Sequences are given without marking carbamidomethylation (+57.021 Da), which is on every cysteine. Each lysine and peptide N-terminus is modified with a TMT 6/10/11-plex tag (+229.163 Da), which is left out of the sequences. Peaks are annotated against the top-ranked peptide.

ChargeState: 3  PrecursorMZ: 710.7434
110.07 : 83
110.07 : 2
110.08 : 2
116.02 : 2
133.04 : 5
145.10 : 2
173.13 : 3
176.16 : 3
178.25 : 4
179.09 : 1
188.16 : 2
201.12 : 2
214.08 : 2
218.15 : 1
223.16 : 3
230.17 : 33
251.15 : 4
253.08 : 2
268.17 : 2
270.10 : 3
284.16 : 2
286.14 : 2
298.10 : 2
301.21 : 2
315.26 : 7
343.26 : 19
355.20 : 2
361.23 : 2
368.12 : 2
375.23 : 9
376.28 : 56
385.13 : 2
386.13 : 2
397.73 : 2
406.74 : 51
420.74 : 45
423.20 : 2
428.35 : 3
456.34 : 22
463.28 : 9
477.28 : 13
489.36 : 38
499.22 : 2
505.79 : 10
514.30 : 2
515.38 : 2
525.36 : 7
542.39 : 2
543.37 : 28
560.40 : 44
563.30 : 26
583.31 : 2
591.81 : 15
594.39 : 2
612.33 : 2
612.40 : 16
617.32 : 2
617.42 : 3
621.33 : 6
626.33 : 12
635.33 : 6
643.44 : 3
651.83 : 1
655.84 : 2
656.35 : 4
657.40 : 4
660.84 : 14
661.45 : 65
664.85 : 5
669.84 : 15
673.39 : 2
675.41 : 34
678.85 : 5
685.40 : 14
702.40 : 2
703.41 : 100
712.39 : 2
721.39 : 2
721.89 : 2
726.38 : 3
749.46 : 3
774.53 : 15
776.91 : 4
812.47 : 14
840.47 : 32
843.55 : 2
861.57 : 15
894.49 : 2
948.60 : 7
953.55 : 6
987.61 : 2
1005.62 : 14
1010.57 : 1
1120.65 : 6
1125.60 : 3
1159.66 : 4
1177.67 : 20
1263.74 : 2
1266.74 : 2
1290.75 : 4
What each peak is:
376.28: y1 +K
489.36: y2 +I
560.40: y3 +A
661.45: y4 +T
774.53: y5 +I
861.57: y6 +S
948.60: y7 +S
1005.62: y8 +G
1120.65: y9 +N(+0.98)
1177.67: y10 +G
1290.75: y11 +L
894.49: y15^2
343.26: b1 +L
456.34: b2 +I
543.37: b3 +S
703.41: b4 +C
840.47: b5 +H
420.74: b5^2
953.55: b6 +L
477.28: b6^2
1010.57: b7 +G
505.79: b7^2
1125.60: b8 +N(+0.98)
563.30: b8^2
591.81: b9^2 +G
635.33: b10^2 +S
678.85: b11^2 +S
542.39: y3-H2O
643.44: y4-H2O
843.55: y6-H2O
987.61: y8-H2O
1159.66: y10-H2O
525.36: b3-H2O
685.40: b4-H2O
626.33: b10-H2O^2
669.84: b11-H2O^2
726.38: b12-H2O^2
776.91: b13-H2O^2
315.26: a1
428.35: a2
515.38: a3
675.41: a4
812.47: a5
173.13: internal IS-CO
201.12: internal IS
223.16: internal HL-CO
251.15: internal HL
270.10: internal CH-CO
286.14: internal LGN(+0.98)
298.10: internal CH
385.13: internal SCH
423.20: internal HLGN(+0.98)
110.07: imm(H)
133.04: imm(C(cam))
230.17: cleaved tag
Interpretation: LISCHLGN(+0.98)GSSITAIK, probability 0.99
Modifications: deamidation on N8 | Molecular formula: C87[13C]8H162N22[15N]2O28S | Theoretical neutral mass: 2129.1920 Da | Matched intensity: 83% | Cleavages seen: 15 of 15 | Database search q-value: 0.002 | Order not shown by the fragments: none

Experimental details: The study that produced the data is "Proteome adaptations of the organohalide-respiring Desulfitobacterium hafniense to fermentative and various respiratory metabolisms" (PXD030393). Sample species: Desulfitobacterium hafniense DCB-2. The digestion used trypsin. The spectra come from Orbitrap Fusion Lumos, and fragmentation was by HCD.